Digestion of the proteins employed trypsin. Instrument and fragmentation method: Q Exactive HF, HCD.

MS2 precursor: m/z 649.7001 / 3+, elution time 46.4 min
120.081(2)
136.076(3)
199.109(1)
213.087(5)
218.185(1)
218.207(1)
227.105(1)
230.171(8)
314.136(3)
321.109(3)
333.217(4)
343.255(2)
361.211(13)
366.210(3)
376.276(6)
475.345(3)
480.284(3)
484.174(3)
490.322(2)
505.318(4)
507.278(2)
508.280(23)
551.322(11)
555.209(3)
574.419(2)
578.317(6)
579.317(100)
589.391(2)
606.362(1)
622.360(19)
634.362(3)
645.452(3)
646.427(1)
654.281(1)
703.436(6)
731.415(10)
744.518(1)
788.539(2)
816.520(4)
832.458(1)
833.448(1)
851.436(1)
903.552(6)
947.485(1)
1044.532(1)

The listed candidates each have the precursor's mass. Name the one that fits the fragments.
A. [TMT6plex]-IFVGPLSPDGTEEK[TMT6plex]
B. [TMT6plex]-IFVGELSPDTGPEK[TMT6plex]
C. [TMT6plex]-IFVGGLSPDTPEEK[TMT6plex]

[TMT6plex]-IFVGGLSPDTPEEK[TMT6plex], option C.

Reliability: confident, 99%
Fragment annotation:
- y4, 731.415
- cleaved tag, 230.171
- b7, 903.552
- y1, 376.276
- b5, 703.436
- y2, 505.318
- b6, 816.520
- y4++, 366.210
- y3, 634.362
- b3, 589.391
- imm(F), 120.081
- b2, 490.322
- b1, 343.255
- y7, 1044.532
- y5, 832.458
- y6, 947.485